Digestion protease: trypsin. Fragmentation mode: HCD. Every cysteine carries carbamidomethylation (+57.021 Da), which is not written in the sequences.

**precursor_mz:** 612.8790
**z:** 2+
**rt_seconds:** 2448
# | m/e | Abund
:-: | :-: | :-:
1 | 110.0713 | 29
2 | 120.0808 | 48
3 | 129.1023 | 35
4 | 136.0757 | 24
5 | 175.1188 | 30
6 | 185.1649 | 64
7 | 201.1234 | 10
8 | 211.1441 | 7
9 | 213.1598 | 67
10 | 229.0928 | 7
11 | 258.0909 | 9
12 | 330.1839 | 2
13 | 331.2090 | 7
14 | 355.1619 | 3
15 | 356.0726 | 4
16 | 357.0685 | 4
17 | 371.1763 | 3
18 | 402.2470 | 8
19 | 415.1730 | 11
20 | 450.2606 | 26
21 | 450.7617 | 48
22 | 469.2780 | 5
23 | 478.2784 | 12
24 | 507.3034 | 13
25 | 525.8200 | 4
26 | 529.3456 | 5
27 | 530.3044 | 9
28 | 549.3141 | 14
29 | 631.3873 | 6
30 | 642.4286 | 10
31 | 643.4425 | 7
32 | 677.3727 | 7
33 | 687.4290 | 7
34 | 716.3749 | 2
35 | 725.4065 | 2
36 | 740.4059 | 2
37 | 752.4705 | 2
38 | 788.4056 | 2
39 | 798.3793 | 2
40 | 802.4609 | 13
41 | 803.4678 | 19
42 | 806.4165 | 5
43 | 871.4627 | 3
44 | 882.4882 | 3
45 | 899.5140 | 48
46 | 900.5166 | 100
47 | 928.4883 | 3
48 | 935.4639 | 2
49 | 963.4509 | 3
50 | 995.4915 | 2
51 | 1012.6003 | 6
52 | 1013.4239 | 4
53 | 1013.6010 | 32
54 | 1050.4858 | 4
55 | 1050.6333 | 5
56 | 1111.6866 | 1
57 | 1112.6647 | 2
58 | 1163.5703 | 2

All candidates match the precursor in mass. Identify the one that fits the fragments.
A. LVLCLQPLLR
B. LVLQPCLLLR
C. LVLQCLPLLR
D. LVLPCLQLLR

The answer is D.

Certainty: 0.99
What each peak is:
175.1188 y1
529.3456 y4
642.4286 y5
802.4609 y6
899.5140 y7
450.2606 y7^2
1012.6003 y8
213.1598 b2
1050.6333 b9
882.4882 y7-NH3
185.1649 a2
371.1763 LPC internal
725.4065 PCLQLL internal